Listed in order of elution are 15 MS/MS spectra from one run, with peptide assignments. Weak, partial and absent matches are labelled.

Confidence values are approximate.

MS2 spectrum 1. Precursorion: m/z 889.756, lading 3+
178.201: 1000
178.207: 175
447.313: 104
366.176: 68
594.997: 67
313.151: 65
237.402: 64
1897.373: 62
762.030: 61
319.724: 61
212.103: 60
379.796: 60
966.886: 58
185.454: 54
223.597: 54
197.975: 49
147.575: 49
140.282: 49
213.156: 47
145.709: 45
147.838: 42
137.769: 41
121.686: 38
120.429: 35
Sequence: unknown
Precursor neutral mass: 2666.246 Da

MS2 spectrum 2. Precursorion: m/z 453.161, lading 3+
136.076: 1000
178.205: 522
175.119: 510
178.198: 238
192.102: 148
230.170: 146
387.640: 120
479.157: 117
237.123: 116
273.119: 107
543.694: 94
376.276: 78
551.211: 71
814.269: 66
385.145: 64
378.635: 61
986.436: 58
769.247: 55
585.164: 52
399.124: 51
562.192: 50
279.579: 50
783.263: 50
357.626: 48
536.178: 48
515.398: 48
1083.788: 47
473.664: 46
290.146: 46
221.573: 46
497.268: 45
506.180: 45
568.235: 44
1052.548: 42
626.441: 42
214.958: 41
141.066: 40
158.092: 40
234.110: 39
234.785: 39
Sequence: not identified
Precursor neutral mass: 1356.461 Da

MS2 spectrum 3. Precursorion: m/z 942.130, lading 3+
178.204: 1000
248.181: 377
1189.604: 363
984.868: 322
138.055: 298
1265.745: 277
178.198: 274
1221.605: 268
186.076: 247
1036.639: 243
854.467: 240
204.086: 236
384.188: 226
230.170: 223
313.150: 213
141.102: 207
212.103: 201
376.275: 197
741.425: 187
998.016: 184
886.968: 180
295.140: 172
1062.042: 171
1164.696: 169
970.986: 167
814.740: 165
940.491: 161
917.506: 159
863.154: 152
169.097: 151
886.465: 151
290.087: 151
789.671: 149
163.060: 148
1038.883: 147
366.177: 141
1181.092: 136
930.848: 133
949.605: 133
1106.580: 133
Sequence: no peptide assigned
Precursor neutral mass: 2823.368 Da

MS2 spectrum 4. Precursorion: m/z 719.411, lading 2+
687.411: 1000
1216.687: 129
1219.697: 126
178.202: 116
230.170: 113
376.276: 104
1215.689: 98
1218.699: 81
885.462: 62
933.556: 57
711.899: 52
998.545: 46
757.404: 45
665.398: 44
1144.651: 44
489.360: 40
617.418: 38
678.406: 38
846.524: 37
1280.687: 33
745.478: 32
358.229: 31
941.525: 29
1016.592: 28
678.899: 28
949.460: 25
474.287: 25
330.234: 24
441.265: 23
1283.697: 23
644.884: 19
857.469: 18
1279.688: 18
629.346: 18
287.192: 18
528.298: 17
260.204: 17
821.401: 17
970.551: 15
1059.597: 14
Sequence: (tmt)-GAM(ox)STQQIK(tmt), 0.99
Protein: Alanine--tRNA ligase, cytoplasmic (Aars1, Q8BGQ7) | Precursor neutral mass: 1436.807 Da | Stretches of unproven order: none
Fragment matches:
- y1, 376.276
- y2, 489.360
- y3, 617.418
- y4, 745.478
- y5, 846.524
- y6, 933.556
- b1, 287.192
- b2, 358.229
- b6, 821.401
- b7, 949.460
- y7-CH4SO, 1016.592
- b3-CH4SO, 441.265
- b4-CH4SO, 528.298
- b5-CH4SO, 629.346
- b6-CH4SO, 757.404
- b7-CH4SO, 885.462
- b8-CH4SO, 998.545
- a2, 330.234
- prec-CH4SO^2+, 687.411
- intact tag, 230.170

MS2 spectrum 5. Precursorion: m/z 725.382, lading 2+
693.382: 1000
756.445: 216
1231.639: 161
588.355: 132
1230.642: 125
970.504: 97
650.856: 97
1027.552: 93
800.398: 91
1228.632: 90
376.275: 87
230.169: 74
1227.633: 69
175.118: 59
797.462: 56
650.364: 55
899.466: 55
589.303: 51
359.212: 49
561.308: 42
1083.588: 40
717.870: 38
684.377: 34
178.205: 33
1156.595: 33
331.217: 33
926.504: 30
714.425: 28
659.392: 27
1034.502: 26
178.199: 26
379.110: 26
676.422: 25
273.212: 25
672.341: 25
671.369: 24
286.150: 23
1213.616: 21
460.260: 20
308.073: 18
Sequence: (tmt)-ETEM(ox)QVAIQR, 0.90
Protein: C-type lectin domain family 4 member F (Clec4f, P70194) | Precursor neutral mass: 1448.749 Da | Stretches of unproven order: Q5-A7, I8-Q9
Fragment matches:
- y1, 175.118
- y6, 714.425
- b1, 359.212
- b2, 460.260
- b3, 589.303
- b7, 1034.502
- y2-NH3, 286.150
- y7-CH4SO, 797.462
- y8-CH4SO, 926.504
- y9-CH4SO, 1027.552
- b4-CH4SO, 672.341
- b5-CH4SO, 800.398
- b6-CH4SO, 899.466
- b7-CH4SO, 970.504
- b8-CH4SO, 1083.588
- a1, 331.217
- a3, 561.308
- prec-CH4SO^2+, 693.382
- intact tag, 230.169

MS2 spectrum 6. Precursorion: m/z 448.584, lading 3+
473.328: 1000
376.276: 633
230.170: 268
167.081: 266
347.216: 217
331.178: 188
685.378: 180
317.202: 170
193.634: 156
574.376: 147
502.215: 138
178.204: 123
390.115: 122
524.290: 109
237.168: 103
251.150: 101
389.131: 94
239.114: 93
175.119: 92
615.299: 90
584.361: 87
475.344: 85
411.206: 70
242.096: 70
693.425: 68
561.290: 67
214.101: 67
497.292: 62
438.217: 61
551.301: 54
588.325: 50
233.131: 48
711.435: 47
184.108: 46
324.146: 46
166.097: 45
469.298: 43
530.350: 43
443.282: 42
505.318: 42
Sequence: no peptide assigned
Precursor neutral mass: 1342.730 Da

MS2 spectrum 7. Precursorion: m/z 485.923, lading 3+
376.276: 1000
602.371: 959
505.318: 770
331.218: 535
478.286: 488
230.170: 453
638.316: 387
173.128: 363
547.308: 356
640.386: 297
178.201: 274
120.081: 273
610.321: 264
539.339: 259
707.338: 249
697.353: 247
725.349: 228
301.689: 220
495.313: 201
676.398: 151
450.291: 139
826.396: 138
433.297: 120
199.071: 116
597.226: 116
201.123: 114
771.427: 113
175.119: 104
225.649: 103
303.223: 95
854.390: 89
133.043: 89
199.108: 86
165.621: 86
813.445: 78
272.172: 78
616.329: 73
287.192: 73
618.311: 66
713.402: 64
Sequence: (tmt)-TFC(cam)SEPEK(tmt), 0.99
Protein: Ceruloplasmin (Cp, Q61147) | Precursor neutral mass: 1454.747 Da | Stretches of unproven order: none
Fragment matches:
- y1, 376.276
- y2, 505.318
- y3, 602.371
- y3^2+, 301.689
- b1, 331.218
- b2, 478.286
- b3, 638.316
- b4, 725.349
- b5, 854.390
- y4-H2O, 713.402
- b4-H2O, 707.338
- a1, 303.223
- a2, 450.291
- a3, 610.321
- a4, 697.353
- a5, 826.396
- imm(F), 120.081
- imm(C(cam)), 133.043
- intact tag, 230.170

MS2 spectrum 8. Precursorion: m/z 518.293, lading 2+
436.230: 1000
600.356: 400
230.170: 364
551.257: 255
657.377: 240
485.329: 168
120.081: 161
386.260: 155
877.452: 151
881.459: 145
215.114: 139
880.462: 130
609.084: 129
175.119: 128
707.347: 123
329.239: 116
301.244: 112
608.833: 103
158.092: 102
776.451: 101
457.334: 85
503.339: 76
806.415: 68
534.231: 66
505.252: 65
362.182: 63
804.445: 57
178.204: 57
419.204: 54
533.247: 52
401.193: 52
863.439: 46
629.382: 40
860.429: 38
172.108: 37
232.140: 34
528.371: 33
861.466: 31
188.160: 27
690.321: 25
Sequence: no confident match
Precursor neutral mass: 1034.571 Da

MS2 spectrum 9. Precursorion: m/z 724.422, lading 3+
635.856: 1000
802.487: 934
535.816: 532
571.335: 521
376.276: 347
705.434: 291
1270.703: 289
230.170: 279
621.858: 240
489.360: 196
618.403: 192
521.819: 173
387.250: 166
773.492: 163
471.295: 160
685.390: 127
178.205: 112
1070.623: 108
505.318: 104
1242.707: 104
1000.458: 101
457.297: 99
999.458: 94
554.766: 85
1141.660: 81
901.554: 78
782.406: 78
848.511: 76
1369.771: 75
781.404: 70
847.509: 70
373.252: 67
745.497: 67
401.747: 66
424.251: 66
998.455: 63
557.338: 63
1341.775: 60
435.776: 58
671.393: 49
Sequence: (tmt)-K(tmt)GEPAEAEVPSEIK(tmt), 0.99
Protein: FK506-binding protein 15 (Fkbp15, Q6P9Q6) | Precursor neutral mass: 2170.244 Da | Stretches of unproven order: K1-E3
Fragment matches:
- y1, 376.276
- y2, 489.360
- y3, 618.403
- y4, 705.434
- y5, 802.487
- y5^2+, 401.747
- y6, 901.554
- b3, 773.492
- b3^2+, 387.250
- b4^2+, 435.776
- b5^2+, 471.295
- b6, 1070.623
- b6^2+, 535.816
- b7, 1141.660
- b7^2+, 571.335
- b8, 1270.703
- b8^2+, 635.856
- b9, 1369.771
- b9^2+, 685.390
- a3, 745.497
- a8, 1242.707
- a9, 1341.775
- intact tag, 230.170

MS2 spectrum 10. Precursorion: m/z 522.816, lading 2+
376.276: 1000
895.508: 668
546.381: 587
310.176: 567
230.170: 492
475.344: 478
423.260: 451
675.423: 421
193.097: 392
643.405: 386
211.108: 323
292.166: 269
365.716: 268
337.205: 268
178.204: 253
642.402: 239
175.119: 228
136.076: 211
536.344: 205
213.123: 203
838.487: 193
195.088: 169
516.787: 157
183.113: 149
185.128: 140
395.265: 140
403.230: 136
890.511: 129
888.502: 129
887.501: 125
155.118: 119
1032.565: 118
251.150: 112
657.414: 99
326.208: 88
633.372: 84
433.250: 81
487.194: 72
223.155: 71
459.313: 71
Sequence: (tmt)-LADLVER, 0.50 / (tmt)-ALDLLDR, 0.05 / something else, 0.45
The fragments do not clearly separate these candidates.
Precursor neutral mass: 1043.617 Da
Fragment matches under the best match:
- y1, 175.119
- y3, 403.230
- b4, 642.402
- intact tag, 230.170

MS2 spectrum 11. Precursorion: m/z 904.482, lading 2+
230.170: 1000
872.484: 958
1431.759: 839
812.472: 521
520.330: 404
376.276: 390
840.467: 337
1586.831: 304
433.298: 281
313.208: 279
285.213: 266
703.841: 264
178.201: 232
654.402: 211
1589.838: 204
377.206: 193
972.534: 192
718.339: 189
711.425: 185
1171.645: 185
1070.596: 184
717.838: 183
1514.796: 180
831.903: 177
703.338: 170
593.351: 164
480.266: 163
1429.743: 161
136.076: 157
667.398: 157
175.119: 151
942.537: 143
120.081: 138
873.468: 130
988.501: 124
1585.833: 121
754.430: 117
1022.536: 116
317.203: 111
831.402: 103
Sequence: (tmt)-M(ox)PYTQAVINEIQR, 0.90
Protein: Cytochrome P450 2A12 (Cyp2a12, P56593) | Precursor neutral mass: 1806.949 Da | Stretches of unproven order: P2-Y3, A6-Q12
Fragment matches:
- y1, 175.119
- y8, 942.537
- y9, 1070.596
- y10, 1171.645
- y12, 1431.759
- b1, 377.206
- b6-CH4SO, 873.468
- b7-CH4SO, 972.534
- prec-CH4SO^2+, 872.484
- imm(Y), 136.076
- intact tag, 230.170

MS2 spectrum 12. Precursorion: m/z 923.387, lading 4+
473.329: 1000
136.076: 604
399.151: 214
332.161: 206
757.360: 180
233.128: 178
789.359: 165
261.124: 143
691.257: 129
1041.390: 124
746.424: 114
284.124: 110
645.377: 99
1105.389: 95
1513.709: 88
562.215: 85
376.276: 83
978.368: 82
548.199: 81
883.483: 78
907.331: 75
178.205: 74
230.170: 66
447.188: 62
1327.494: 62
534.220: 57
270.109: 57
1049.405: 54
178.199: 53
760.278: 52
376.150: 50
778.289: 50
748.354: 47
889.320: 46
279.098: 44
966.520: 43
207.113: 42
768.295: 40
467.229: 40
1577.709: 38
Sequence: (ac)-SYPADDYESEAAYDPYAYPGDYDM(ox)HTGDPK(tmt), 0.60 / something else, 0.40
Precursor neutral mass: 3689.519 Da
Fragment matches:
- y1, 376.276
- y2, 473.329
- y4, 645.377
- y5, 746.424
- y6, 883.483
- y12, 1577.709
- y12^2+, 789.359
- b6, 691.257
- y7-CH4SO, 966.520
- y12-CH4SO, 1513.709
- y12-CH4SO^2+, 757.360
- internal YP-CO, 233.128
- internal YP, 261.124
- internal PGD, 270.109
- internal DY, 279.098
- internal PAD, 284.124
- internal YPA, 332.161
- internal YDP, 376.150
- internal PADD, 399.151
- internal YPAD, 447.188
- internal PGDYD, 548.199
- internal PADDY, 562.215
- imm(Y), 136.076
- intact tag, 230.170

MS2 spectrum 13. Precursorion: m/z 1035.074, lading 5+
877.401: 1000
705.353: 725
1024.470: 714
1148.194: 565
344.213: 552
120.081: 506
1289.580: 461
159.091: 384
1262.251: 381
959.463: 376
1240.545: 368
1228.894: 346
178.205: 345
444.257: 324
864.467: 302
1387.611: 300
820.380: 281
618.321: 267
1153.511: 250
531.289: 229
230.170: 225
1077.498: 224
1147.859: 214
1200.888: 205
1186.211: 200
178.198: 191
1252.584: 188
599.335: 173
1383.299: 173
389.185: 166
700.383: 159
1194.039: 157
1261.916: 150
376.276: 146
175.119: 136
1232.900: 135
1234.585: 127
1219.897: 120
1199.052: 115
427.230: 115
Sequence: no reliable match
Precursor neutral mass: 5170.334 Da

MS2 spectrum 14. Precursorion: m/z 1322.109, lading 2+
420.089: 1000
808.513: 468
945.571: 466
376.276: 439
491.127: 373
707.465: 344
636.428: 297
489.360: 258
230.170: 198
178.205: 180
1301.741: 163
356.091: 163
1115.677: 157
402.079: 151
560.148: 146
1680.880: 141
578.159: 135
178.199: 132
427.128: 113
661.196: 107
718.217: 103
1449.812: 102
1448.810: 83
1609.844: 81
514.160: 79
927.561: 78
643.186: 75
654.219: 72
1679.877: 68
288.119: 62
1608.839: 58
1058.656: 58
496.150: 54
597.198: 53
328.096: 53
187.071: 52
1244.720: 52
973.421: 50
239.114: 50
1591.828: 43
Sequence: unidentified
Precursor neutral mass: 2642.203 Da

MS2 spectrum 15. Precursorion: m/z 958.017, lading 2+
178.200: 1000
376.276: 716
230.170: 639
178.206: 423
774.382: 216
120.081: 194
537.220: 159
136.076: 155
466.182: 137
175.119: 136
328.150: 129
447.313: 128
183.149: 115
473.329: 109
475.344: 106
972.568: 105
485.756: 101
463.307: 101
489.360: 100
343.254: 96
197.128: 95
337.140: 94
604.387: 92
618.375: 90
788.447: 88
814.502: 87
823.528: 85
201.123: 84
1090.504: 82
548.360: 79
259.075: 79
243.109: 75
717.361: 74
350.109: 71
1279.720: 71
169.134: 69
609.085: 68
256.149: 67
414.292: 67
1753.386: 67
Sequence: unidentified
Precursor neutral mass: 1914.019 Da

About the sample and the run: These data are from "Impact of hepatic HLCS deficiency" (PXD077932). The sample analysed here came from Mus musculus. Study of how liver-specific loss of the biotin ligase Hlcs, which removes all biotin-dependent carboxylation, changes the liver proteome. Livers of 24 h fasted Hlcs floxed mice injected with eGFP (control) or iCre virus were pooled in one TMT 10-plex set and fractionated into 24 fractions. The sample: run type: fraction series; material: liver; genotype: Hlcs floxed; time: 24 h fasted; tmt mix: eGFP-injected control and iCre-injected Hlcs liver knockout; fraction: 13. Digest: trypsin. Acquired on Orbitrap Fusion Lumos with HCD.